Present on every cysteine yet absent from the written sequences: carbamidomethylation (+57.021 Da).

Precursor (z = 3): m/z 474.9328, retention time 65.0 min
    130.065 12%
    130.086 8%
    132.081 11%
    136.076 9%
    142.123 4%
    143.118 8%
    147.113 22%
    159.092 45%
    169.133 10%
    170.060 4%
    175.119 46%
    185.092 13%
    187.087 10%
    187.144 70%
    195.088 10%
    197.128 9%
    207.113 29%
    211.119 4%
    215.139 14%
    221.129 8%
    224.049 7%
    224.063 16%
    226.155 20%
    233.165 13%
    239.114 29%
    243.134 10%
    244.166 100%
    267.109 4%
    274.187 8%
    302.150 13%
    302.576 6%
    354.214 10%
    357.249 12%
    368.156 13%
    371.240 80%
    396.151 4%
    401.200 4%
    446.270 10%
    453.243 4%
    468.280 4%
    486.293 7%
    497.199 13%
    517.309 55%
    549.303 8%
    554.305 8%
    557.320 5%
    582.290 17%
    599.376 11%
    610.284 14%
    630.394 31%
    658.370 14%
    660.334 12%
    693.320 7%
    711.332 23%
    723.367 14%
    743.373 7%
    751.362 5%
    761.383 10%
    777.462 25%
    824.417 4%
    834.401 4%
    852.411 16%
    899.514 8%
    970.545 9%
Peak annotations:
y1 147.11
y2 244.17
y3 357.25
y4 486.29
y5 599.38
y8 970.55
y9 2+ 554.31
b2 215.14
b4 453.24
b5 582.29
b6 711.33
b7 824.42
y1-NH3 130.09
y2-H2O 226.16
y4-H2O 468.28
b2-H2O 197.13
b6-H2O 693.32
a2 187.14
internal THE 368.16
internal HEE 396.15
internal THEE 497.20
ID: TLTHEEILEIPK, 99%
Molecular formula: C64H107N15O21 | Explained intensity: 36% | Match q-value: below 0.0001 | From protein: Gamma carbonic anhydrase-like 2, mitochondrial (KK1_033351, A0A151RRH1) | Protein positions: 207-218 | Organism: Cajanus cajan | Precursor neutral mass: 1421.777 Da | Residues whose order the peaks leave open: T1-L2

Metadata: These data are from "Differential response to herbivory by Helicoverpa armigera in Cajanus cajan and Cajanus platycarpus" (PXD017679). The specimen is from Cajanus cajan. Conditions of this sample: material: leaf. enzyme=trypsin. What were the spectra measured on? Q Exactive HF.